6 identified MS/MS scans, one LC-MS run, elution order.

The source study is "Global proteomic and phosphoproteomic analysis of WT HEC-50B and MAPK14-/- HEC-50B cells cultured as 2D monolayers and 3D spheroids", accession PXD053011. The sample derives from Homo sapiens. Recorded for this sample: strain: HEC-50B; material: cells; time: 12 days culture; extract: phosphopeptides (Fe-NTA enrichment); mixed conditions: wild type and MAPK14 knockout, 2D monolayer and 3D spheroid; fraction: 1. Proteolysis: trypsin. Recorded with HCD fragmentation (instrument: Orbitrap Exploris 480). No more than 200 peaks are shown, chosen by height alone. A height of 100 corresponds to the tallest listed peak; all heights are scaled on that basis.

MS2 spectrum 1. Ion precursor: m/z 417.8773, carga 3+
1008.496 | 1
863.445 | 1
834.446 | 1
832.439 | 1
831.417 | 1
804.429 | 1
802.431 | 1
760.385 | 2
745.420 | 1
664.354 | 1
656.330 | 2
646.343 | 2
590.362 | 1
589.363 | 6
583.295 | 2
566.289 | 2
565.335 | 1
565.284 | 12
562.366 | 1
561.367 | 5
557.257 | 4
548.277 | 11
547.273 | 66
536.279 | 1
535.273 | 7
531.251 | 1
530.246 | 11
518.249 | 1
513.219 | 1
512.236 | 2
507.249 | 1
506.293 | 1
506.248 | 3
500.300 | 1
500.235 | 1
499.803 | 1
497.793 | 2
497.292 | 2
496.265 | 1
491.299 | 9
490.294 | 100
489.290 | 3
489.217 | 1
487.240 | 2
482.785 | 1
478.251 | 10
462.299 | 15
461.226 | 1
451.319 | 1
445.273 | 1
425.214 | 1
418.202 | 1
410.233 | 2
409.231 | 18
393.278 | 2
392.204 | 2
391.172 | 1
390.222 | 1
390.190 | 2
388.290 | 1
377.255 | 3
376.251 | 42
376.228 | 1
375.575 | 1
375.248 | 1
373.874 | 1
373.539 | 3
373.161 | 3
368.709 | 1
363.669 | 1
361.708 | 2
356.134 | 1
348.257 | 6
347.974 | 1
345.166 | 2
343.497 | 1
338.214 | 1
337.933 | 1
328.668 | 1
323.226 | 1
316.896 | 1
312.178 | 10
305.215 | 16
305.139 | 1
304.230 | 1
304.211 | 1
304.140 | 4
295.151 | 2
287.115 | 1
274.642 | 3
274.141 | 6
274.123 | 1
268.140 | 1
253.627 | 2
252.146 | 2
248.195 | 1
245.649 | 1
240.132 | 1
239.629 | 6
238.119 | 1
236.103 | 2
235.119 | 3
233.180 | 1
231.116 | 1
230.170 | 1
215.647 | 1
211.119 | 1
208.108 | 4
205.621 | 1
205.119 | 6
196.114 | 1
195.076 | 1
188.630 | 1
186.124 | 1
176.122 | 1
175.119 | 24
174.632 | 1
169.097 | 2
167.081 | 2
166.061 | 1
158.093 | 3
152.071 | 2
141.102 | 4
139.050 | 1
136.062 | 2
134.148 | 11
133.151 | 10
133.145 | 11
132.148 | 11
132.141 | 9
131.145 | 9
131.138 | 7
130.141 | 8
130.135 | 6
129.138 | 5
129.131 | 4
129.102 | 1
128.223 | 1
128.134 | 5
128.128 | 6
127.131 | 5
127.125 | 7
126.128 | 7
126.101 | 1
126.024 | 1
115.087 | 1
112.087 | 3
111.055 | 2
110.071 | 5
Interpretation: (tmtpro)-ANVSS(ph)PHR 99%
What each peak is: 110.071 imm H, 112.087 imm R-NH3, 126.128 reporter ion, 127.125 reporter ion, 127.131 reporter ion, 128.128 reporter ion, 128.134 reporter ion, 129.131 reporter ion, 129.138 reporter ion, 130.135 reporter ion, 130.141 reporter ion, 131.138 reporter ion, 131.145 reporter ion, 132.141 reporter ion, 132.148 reporter ion, 133.145 reporter ion, 133.151 reporter ion, 134.148 reporter ion, 158.093 y1-NH3, 175.119 y1, 176.122 y1+i, 205.119 y3²⁺, 205.621 y3²⁺+i, 235.119 int. PH, 239.629 y4-H3PO4²⁺, 240.132 y4-H3PO4²⁺+i, 295.151 y2-NH3, 305.215 cleaved tag, 312.178 y2, 348.257 a1, 376.251 b1, 377.255 b1+i, 392.204 y3-NH3, 409.231 y3, 410.233 y3+i, 462.299 a2, 478.251 y4-H3PO4, 490.294 b2, 491.299 b2+i, 530.246 b7-H2O²⁺, 561.367 a3, 562.366 a3+i, 565.284 y5-H3PO4, 566.289 y5-H3PO4+i, 589.363 b3, 590.362 b3+i, 664.354 y6-H3PO4, 745.420 b5-H3PO4

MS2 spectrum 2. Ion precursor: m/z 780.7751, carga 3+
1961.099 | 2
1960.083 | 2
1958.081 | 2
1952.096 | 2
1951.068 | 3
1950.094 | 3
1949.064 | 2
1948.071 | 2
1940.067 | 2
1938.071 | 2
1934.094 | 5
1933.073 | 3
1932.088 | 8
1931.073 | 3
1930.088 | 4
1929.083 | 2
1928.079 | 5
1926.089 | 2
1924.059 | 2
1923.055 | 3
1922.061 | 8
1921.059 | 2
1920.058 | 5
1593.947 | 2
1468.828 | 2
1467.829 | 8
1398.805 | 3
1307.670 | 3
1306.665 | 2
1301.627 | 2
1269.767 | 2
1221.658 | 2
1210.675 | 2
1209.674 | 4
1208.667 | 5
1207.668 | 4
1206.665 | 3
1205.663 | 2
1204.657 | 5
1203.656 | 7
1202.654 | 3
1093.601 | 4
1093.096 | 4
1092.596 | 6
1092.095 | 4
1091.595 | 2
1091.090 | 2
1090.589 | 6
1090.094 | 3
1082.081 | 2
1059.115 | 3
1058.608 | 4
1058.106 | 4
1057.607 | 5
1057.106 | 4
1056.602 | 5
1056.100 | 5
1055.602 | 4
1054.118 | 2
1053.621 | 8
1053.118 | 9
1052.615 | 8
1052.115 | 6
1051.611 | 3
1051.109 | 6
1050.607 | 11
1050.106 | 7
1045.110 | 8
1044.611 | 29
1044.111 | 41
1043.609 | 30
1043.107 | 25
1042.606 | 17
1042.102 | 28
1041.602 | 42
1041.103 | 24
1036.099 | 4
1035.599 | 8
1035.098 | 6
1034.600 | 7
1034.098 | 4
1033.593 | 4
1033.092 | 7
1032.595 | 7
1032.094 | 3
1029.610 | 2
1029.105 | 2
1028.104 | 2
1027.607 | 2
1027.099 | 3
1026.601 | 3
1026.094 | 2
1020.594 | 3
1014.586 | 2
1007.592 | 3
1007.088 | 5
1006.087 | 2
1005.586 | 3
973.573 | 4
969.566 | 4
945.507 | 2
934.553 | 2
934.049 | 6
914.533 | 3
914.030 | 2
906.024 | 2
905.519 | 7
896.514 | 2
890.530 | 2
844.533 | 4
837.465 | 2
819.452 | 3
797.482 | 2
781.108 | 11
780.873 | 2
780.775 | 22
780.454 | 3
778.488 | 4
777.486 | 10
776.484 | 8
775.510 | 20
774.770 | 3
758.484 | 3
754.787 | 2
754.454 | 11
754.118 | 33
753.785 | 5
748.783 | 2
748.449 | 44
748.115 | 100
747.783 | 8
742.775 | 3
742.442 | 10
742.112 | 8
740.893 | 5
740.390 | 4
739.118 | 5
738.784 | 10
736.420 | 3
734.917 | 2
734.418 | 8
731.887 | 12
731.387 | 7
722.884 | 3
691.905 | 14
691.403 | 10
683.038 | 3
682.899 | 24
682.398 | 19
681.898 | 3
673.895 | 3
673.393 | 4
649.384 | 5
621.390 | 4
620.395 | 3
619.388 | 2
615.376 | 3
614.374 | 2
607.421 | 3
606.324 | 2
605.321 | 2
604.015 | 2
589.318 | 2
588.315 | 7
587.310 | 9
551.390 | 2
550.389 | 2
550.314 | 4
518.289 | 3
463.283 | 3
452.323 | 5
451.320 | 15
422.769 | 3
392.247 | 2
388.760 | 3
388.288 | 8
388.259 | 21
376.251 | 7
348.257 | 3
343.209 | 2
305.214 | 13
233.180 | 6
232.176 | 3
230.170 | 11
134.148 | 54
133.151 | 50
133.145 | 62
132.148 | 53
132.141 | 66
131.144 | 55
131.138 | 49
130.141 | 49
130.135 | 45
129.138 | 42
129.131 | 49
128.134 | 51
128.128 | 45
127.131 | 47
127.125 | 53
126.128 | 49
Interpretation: (tmtpro)-ASSVSTK(tmtpro)ES(ph)PARK(tmtpro) 99%
What each peak is: 126.128 reporter ion, 127.125 reporter ion, 127.131 reporter ion, 128.128 reporter ion, 128.134 reporter ion, 129.131 reporter ion, 129.138 reporter ion, 130.135 reporter ion, 130.141 reporter ion, 131.138 reporter ion, 131.144 reporter ion, 132.141 reporter ion, 132.148 reporter ion, 133.145 reporter ion, 133.151 reporter ion, 134.148 reporter ion, 305.214 cleaved tag, 348.257 a1, 376.251 b1, 388.259 y4²⁺, 388.760 y4²⁺+i, 422.769 y5-H3PO4²⁺, 451.320 y1, 452.323 y1+i, 463.283 b2, 550.314 b3, 607.421 y2, 621.390 a4, 649.384 b4, 734.418 b9-H3PO4²⁺, 734.917 b9-H3PO4²⁺+i, 736.420 b5, 748.115 parent-H3PO4³⁺, 748.449 parent-H3PO4³⁺+i, 748.783 parent-H3PO4³⁺+2i, 758.484 y4-NH3, 774.770 parent-H2O³⁺, 775.510 y4, 780.775 parent³⁺, 781.108 parent³⁺+i, 797.482 y9-H3PO4²⁺, 819.452 b6-H2O, 837.465 b6, 844.533 y5-H3PO4, 890.530 y11-H3PO4²⁺, 896.514 b12-H3PO4²⁺, 934.049 y12-H3PO4²⁺, 934.553 y12-H3PO4²⁺+i, 945.507 b12²⁺, 973.573 y6-H3PO4, 1269.767 b7, 1398.805 b8, 1467.829 b9-H3PO4, 1468.828 b9-H3PO4+i, 1593.947 y9-H3PO4

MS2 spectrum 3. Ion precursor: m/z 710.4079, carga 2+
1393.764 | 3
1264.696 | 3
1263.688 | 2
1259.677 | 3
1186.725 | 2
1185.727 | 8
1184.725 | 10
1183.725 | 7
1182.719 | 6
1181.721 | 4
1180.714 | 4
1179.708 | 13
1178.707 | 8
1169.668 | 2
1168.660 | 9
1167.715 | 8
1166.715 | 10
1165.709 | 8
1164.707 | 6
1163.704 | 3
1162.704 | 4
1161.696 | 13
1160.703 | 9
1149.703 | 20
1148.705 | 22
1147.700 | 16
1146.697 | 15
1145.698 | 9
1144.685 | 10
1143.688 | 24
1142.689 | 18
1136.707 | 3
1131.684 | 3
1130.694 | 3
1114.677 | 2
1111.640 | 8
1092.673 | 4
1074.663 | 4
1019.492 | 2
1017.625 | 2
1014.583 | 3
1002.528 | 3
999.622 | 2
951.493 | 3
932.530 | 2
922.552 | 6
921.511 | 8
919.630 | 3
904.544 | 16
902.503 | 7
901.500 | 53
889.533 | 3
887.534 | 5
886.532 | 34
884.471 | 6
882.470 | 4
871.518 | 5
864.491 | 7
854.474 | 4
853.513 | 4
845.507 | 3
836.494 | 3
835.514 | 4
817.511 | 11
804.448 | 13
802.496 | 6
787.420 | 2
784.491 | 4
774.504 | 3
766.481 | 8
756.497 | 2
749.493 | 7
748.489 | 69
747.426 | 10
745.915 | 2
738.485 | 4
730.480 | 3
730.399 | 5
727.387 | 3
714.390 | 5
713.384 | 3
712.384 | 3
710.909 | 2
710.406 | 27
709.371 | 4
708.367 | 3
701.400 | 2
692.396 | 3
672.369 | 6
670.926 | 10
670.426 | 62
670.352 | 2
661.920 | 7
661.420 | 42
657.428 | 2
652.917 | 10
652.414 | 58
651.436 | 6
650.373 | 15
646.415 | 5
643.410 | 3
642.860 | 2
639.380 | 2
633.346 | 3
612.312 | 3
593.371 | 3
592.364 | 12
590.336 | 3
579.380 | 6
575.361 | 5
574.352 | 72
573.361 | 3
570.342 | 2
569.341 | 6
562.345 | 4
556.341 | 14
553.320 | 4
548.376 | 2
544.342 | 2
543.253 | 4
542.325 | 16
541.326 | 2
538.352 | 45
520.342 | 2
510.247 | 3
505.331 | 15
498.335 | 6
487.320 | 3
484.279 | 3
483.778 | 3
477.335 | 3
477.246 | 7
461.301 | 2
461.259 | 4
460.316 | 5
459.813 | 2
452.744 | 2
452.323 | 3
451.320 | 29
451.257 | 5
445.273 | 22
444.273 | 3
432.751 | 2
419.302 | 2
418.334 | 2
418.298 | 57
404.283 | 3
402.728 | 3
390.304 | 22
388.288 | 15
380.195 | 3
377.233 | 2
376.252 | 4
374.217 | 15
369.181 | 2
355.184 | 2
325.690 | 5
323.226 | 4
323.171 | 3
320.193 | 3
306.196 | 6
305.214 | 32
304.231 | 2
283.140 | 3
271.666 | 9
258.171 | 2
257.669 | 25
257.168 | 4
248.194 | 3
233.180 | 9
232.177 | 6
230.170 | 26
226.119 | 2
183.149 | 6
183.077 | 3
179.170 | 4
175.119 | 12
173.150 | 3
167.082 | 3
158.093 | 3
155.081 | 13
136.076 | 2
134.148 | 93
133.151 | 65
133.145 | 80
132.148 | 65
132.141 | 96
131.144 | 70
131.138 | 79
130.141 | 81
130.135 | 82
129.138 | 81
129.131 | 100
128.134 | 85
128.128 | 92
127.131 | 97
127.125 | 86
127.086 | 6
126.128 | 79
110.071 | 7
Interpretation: (tmtpro)-LSS(ph)PISK(tmtpro) 99%
What each peak is: 126.128 reporter ion, 127.125 reporter ion, 127.131 reporter ion, 128.128 reporter ion, 128.134 reporter ion, 129.131 reporter ion, 129.138 reporter ion, 130.135 reporter ion, 130.141 reporter ion, 131.138 reporter ion, 131.144 reporter ion, 132.141 reporter ion, 132.148 reporter ion, 133.145 reporter ion, 133.151 reporter ion, 134.148 reporter ion, 305.214 cleaved tag, 390.304 a1, 418.298 b1, 419.302 b1+i, 451.320 y1, 452.323 y1+i, 477.335 a2, 487.320 b2-H2O, 505.331 b2, 520.342 y2-H2O, 538.352 y2, 574.352 b3-H3PO4, 651.436 y3, 661.420 parent-H3PO4²⁺, 661.920 parent-H3PO4²⁺+i, 701.400 parent-H2O²⁺, 710.406 parent²⁺, 710.909 parent²⁺+i, 730.480 y4-H2O, 748.489 y4, 749.493 y4+i, 784.491 b5-H3PO4, 817.511 y5-H3PO4, 854.474 a5, 871.518 b6-H3PO4, 882.470 b5, 904.544 y6-H3PO4, 951.493 b6-H2O, 1002.528 y6

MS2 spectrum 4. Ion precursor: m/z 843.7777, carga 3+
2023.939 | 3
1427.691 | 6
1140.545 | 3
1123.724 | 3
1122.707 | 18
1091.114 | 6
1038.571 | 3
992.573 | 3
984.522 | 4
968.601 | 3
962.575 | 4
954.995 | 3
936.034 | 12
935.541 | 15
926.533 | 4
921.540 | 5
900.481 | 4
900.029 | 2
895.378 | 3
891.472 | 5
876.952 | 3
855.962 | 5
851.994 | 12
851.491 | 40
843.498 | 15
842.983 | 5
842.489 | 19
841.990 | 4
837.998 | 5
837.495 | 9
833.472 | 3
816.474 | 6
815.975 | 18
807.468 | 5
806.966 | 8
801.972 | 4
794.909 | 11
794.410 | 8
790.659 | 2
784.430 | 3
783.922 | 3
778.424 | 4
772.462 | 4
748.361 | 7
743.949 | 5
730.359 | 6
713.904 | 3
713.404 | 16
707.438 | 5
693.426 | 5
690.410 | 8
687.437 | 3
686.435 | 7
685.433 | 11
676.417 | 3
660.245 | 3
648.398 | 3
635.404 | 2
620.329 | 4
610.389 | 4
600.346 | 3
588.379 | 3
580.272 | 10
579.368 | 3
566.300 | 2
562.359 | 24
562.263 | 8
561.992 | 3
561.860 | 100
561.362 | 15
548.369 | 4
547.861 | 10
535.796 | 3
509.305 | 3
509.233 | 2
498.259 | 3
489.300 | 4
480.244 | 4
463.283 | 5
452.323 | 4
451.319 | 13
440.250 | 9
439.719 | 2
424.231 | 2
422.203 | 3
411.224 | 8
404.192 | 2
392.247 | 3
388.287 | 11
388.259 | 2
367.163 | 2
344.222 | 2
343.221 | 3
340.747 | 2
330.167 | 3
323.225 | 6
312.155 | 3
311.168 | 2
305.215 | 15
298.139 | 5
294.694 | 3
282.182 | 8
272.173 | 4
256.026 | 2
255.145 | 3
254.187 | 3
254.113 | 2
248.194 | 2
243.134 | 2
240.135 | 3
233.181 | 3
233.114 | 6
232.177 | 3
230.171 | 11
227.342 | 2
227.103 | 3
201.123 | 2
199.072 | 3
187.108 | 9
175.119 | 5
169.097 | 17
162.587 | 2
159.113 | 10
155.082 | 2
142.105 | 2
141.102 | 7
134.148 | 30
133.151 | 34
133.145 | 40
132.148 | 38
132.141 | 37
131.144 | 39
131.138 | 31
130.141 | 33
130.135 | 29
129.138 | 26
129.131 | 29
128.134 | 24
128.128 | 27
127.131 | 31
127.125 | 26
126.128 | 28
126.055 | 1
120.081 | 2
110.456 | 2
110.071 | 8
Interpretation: (tmtpro)-SAVQK(tmtpro)PPS(ph)TGSAPAIESVD 95%
What each peak is: 126.128 reporter ion, 127.125 reporter ion, 127.131 reporter ion, 128.128 reporter ion, 128.134 reporter ion, 129.131 reporter ion, 129.138 reporter ion, 130.135 reporter ion, 130.141 reporter ion, 131.138 reporter ion, 131.144 reporter ion, 132.141 reporter ion, 132.148 reporter ion, 133.145 reporter ion, 133.151 reporter ion, 134.148 reporter ion, 233.114 y2, 240.135 int. APA, 282.182 int. PAI, 305.215 cleaved tag, 312.155 int. IES-H2O, 330.167 int. IES, 392.247 b1, 411.224 int. PAIE, 463.283 b2, 498.259 int. PAIES, 561.860 b5²⁺, 562.263 y5, 562.359 b5²⁺+i, 610.389 b6²⁺, 690.410 b4, 693.426 b8-H3PO4²⁺, 730.359 y7, 743.949 b9-H3PO4²⁺, 772.462 b10-H3PO4²⁺, 783.922 b9-H2O²⁺, 784.430 b9-H2O²⁺+i, 794.410 int. K(tmtpro)PPS(ph), 815.975 b11-H3PO4²⁺, 816.474 b11-H3PO4²⁺+i, 851.491 b12-H3PO4²⁺, 851.994 b12-H3PO4²⁺+i, 855.962 b11-H2O²⁺, 891.472 b12-H2O²⁺, 900.029 b13-H3PO4²⁺, 900.481 b12²⁺, 935.541 b14-H3PO4²⁺, 984.522 b14²⁺, 1122.707 b5

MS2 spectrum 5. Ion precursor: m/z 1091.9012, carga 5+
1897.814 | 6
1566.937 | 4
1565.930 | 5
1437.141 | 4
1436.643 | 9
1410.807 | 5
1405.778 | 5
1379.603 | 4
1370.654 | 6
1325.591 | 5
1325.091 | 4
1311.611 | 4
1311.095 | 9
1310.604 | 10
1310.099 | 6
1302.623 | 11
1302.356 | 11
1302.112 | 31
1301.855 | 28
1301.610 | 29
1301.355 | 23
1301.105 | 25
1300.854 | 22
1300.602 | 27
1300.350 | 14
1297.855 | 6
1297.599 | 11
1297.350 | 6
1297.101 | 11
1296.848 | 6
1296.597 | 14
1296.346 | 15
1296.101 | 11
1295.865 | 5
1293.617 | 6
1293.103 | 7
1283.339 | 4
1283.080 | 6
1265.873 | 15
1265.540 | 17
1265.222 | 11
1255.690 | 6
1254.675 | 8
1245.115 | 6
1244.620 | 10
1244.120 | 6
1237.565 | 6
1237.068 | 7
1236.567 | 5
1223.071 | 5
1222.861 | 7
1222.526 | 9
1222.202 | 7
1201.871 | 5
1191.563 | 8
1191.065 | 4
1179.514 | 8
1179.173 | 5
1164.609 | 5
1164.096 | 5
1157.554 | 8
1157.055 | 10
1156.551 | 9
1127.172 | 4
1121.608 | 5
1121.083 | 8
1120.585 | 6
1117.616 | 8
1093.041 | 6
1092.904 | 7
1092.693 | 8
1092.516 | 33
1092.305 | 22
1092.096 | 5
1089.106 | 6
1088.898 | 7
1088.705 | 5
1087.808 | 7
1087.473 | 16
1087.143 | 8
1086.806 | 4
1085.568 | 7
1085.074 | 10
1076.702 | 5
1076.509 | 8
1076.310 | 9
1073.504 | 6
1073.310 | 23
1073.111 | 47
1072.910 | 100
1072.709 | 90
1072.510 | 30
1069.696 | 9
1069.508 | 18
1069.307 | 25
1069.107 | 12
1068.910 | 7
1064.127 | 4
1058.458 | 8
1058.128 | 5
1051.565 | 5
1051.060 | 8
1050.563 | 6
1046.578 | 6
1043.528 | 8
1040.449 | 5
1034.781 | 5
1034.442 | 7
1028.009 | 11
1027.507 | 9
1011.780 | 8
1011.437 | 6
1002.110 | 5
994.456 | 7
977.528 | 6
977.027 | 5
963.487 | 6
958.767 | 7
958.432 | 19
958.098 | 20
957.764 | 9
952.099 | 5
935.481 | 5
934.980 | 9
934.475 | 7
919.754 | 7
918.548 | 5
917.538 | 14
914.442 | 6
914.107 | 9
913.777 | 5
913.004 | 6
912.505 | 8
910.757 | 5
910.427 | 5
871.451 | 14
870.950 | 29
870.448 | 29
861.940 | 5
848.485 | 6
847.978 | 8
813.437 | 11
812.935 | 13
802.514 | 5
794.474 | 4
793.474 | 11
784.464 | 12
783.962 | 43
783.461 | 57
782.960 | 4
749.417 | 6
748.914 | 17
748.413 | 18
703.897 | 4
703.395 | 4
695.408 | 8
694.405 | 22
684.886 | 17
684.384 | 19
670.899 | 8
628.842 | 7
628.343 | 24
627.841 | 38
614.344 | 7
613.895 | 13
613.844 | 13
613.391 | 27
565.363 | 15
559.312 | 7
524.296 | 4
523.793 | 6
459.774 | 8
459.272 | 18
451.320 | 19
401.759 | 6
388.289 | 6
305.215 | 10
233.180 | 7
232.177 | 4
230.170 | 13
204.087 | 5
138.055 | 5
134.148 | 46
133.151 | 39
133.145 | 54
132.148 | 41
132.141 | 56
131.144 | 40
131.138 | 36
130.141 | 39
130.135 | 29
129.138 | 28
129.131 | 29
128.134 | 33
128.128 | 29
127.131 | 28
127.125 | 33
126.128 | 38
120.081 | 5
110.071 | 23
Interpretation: (tmtpro)-LLRDDEAHLQEDQGEEEC(cam)FHDC(cam)SAS(ph)FEEEPGADK(tmtpro)VENK(tmtpro) 85% / (tmtpro)-LLRDDEAHLQEDQGEEEC(cam)FHDC(cam)S(ph)ASFEEEPGADK(tmtpro)VENK(tmtpro) 15%
Too few site-determining ions to place the modification firmly.
What each peak is, taking the likeliest candidate: 110.071 imm H, 120.081 imm F, 126.128 reporter ion, 127.125 reporter ion, 127.131 reporter ion, 128.128 reporter ion, 128.134 reporter ion, 129.131 reporter ion, 129.138 reporter ion, 130.135 reporter ion, 130.141 reporter ion, 131.138 reporter ion, 131.144 reporter ion, 132.141 reporter ion, 132.148 reporter ion, 133.145 reporter ion, 133.151 reporter ion, 134.148 reporter ion, 305.215 cleaved tag, 401.759 b4²⁺, 451.320 y1, 459.272 b5²⁺, 459.774 b5²⁺+i, 523.793 b6²⁺, 524.296 b6²⁺+i, 559.312 b7²⁺, 565.363 y2, 613.391 y5²⁺, 613.895 y5²⁺+i, 627.841 b8²⁺, 628.343 b8²⁺+i, 628.842 b8²⁺+2i, 670.899 y6²⁺, 684.384 b9²⁺, 684.886 b9²⁺+i, 694.405 y3, 695.408 y3+i, 748.413 b10²⁺, 748.914 b10²⁺+i, 749.417 b10²⁺+2i, 783.461 y9²⁺, 783.962 y9²⁺+i, 784.464 y9²⁺+2i, 793.474 y4, 794.474 y4+i, 802.514 b4, 812.935 b11²⁺, 813.437 b11²⁺+i, 847.978 y10²⁺, 848.485 y10²⁺+i, 861.940 b12-NH3²⁺, 870.448 b12²⁺, 870.950 b12²⁺+i, 871.451 b12²⁺+2i, 912.505 y11²⁺, 913.004 y11²⁺+i, 917.538 b5, 918.548 b5+i, 934.475 b13²⁺, 934.980 b13²⁺+i, 935.481 b13²⁺+2i, 957.764 b21³⁺, 958.098 b21³⁺+i, 958.432 b21³⁺+2i, 958.767 b21³⁺+3i, 977.027 y12²⁺, 977.528 y12²⁺+i, 1027.507 b15²⁺, 1028.009 b15²⁺+i, 1046.578 b6, 1050.563 y13²⁺, 1051.060 y13²⁺+i, 1051.565 y13²⁺+2i, 1085.074 y14-H3PO4²⁺, 1085.568 y14-H3PO4²⁺+i, 1117.616 b7, 1120.585 y15-H3PO4²⁺, 1121.083 y15-H3PO4²⁺+i, 1156.551 b17²⁺, 1157.055 b17²⁺+i, 1157.554 b17²⁺+2i, 1164.096 y16-H3PO4²⁺, 1236.567 b18²⁺, 1237.068 b18²⁺+i, 1237.565 b18²⁺+2i, 1244.120 y17-H3PO4²⁺, 1244.620 y17-H3PO4²⁺+i, 1245.115 y17-H3PO4²⁺+2i, 1254.675 b8, 1293.103 y17²⁺, 1310.099 b19²⁺, 1310.604 b19²⁺+i, 1311.095 b19²⁺+2i

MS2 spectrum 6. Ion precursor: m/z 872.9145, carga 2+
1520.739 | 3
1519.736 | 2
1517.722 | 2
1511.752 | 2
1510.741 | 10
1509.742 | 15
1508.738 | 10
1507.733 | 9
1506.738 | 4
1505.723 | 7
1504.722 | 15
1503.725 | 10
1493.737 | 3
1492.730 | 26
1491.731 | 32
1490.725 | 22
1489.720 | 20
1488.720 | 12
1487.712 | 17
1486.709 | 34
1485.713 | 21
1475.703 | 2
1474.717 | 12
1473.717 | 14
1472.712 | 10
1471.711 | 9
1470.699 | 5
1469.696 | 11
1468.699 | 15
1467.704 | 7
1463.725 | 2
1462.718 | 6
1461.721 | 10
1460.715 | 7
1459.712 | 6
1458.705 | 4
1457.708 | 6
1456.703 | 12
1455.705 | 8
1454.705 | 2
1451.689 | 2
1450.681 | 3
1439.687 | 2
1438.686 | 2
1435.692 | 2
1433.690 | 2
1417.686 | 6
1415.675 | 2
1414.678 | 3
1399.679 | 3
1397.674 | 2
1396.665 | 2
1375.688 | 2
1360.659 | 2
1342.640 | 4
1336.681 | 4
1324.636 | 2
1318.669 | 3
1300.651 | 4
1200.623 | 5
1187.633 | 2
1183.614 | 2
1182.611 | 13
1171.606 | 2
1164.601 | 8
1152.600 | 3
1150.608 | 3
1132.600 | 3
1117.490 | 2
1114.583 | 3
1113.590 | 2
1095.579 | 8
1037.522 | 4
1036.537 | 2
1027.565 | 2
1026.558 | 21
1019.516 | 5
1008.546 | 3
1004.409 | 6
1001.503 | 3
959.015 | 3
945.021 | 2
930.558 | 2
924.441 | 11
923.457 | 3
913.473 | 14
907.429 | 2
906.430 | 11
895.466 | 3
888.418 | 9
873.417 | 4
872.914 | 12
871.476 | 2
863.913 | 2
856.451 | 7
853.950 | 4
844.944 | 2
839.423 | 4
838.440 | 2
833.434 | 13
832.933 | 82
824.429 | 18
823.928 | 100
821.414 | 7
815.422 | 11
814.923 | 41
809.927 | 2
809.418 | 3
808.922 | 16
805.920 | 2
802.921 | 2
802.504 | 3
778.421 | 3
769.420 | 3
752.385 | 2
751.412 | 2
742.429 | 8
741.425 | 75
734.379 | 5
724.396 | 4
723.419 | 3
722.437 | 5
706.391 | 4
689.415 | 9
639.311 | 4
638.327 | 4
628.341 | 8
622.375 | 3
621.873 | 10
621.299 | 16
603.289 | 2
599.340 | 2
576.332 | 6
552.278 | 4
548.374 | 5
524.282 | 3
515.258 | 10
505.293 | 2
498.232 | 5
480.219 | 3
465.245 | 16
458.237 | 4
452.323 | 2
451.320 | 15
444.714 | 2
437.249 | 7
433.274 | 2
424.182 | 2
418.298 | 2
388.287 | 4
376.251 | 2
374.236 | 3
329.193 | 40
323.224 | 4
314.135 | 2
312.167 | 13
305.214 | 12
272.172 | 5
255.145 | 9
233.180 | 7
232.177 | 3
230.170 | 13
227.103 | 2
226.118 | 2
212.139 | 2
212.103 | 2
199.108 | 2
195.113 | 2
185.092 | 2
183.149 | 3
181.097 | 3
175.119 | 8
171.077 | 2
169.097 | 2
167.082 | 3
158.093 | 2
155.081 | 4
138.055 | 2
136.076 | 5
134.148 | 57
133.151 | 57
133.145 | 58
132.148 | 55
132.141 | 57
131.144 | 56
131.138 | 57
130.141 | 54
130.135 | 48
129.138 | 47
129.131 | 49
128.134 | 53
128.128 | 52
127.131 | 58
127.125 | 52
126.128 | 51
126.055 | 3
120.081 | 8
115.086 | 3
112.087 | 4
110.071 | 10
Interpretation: (tmtpro)-C(cam)SS(ph)LGDLLGEGPR 99%
What each peak is: 112.087 imm R-NH3, 126.128 reporter ion, 127.125 reporter ion, 127.131 reporter ion, 128.128 reporter ion, 128.134 reporter ion, 129.131 reporter ion, 129.138 reporter ion, 130.135 reporter ion, 130.141 reporter ion, 131.138 reporter ion, 131.144 reporter ion, 132.141 reporter ion, 132.148 reporter ion, 133.145 reporter ion, 133.151 reporter ion, 134.148 reporter ion, 155.081 int. GP, 158.093 y1-NH3, 175.119 y1, 255.145 y2-NH3, 272.172 y2, 305.214 cleaved tag, 312.167 y3-NH3, 329.193 y3, 437.249 a1, 458.237 y4, 465.245 b1, 498.232 y5-NH3, 515.258 y5, 524.282 a2, 552.278 b2, 621.299 b3-H3PO4, 628.341 y6, 723.419 y7-H2O, 724.396 y7-NH3, 734.379 b4-H3PO4, 741.425 y7, 742.429 y7+i, 823.928 parent-H3PO4²⁺, 824.429 parent-H3PO4²⁺+i, 838.440 y8-H2O, 839.423 y8-NH3, 856.451 y8, 863.913 parent-H2O²⁺, 872.914 parent²⁺, 873.417 parent²⁺+i, 895.466 y9-H2O, 906.430 b6-H3PO4, 907.429 b6-H3PO4+i, 913.473 y9, 1004.409 b6, 1008.546 y10-H2O, 1019.516 b7-H3PO4, 1026.558 y10, 1027.565 y10+i, 1095.579 y11-H3PO4, 1117.490 b7, 1132.600 b8-H3PO4, 1182.611 y12-H3PO4, 1183.614 y12-H3PO4+i, 1318.669 b10-H3PO4, 1375.688 b11-H3PO4